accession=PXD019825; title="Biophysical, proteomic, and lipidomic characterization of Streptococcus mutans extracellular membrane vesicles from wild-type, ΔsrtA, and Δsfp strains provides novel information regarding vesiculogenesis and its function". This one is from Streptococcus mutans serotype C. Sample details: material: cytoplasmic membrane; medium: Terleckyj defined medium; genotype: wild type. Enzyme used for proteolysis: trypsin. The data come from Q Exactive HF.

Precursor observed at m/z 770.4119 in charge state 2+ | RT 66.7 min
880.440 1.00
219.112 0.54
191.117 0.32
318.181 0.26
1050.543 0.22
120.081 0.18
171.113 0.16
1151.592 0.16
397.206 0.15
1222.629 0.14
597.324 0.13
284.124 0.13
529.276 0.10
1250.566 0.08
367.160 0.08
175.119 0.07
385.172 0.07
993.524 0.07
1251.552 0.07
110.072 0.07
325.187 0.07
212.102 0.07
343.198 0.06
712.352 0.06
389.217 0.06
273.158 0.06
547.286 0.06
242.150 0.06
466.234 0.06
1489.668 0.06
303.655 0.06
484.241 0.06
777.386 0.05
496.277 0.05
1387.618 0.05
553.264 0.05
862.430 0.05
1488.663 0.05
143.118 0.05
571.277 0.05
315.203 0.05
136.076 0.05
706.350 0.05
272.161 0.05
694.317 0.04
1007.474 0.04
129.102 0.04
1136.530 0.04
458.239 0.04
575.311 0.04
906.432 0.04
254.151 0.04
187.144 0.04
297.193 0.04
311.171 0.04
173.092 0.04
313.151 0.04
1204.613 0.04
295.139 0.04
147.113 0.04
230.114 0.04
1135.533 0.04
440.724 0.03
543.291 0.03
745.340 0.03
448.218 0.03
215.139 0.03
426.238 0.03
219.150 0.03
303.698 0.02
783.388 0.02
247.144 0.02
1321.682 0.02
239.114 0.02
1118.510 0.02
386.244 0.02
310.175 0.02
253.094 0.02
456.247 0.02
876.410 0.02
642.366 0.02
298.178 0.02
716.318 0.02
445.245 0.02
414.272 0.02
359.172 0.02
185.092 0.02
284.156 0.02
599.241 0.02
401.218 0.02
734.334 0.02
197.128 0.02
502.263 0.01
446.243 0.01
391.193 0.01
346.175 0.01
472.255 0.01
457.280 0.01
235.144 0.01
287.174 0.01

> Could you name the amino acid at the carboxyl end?
Lysine, i.e. K.

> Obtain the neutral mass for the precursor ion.
Subtract 1.00728 from the m/z and multiply the result by 2: 1538.809 Da.

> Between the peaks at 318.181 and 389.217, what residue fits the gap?
A difference of 71.036 is observed; it matches alanine (A), residue mass 71.037.

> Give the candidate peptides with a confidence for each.
AFVATGIPADTVSYK
Probability: 90%

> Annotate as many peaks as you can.
120.081 F immonium, 129.102 y1-H2O, 136.076 Y immonium, 147.113 y1, 173.092 internal AT, 191.117 a2, 212.102 internal ATG-H2O, 219.112 b2, 219.150 internal FV-CO, 230.114 internal ATG, 247.144 internal FV, 254.151 internal VAT-H2O, 272.161 internal VAT, 284.124 internal PAD, 310.175 y2, 318.181 b3, 385.172 internal PADT, 389.217 b4, 397.206 y3, 440.724 y8^2+, 472.255 b5-H2O, 484.241 internal PADTV, 496.277 y4, 529.276 b6-H2O, 547.286 b6, 597.324 y5, 642.366 b7-H2O, 712.352 y6, 783.388 y7, 862.430 y8-H2O, 880.440 y8, 993.524 y9, 1050.543 y10, 1151.592 y11, 1204.613 y12-H2O, 1222.629 y12
Another precursor seems to contribute: IGATTIYVTHDQTEAMTLADR [z=3] - 171.113 b2, 175.119 y1, 242.150 b3, 343.198 b4, 575.311 y5, 706.350 y6, 777.386 y7, 906.432 y8, 1135.533 y10, 1250.566 y11, 1387.618 y12, 1488.663 y13